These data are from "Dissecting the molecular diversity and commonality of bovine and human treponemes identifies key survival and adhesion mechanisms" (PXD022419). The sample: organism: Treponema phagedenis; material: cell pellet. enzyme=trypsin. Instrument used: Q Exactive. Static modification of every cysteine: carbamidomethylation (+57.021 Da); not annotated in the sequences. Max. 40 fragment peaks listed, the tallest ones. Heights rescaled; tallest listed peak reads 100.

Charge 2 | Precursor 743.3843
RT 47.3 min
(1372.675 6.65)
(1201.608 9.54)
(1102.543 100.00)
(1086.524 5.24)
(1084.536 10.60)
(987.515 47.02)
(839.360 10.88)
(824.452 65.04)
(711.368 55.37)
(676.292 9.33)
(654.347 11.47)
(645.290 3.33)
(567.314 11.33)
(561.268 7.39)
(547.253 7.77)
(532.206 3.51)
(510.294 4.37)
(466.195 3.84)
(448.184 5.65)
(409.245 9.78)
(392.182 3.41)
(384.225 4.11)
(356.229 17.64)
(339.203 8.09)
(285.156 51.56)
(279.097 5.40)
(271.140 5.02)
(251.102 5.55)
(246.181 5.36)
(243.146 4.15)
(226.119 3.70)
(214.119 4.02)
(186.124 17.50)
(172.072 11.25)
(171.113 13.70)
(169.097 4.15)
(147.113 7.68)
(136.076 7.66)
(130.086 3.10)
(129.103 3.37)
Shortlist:
#1 IGNVN[Deamidated]YLGSGTYVK, 99%
PTMs: deamidation on N5
Molecular formula: C67H104N16O22
Monoisotopic mass: 1484.7511 Da
Precursor error: +2.0 ppm
Share of listed intensity explained: 87%
From protein: NAD(P)-dependent alcohol dehydrogenase (adh, A0A0B7H1Q9)
Precursor neutral mass: 1484.754 Da
Ions assigned:
129.103 y1-H2O
130.086 y1-NH3
136.076 immonium Y
147.113 y1
171.113 b2
172.072 internal GN
186.124 internal NV-CO
214.119 internal NV
246.181 y2
251.102 internal N[Deamidated]Y-CO
271.140 internal GNV
279.097 internal N[Deamidated]Y
285.156 b3
356.229 a4
384.225 b4
392.182 internal N[Deamidated]YL
409.245 y3
510.294 y4
567.314 y5
645.290 b6-NH3
654.347 y6
711.368 y7
824.452 y8
987.515 y9
1084.536 y10-H2O
1102.543 y10
1201.608 y11
1372.675 y13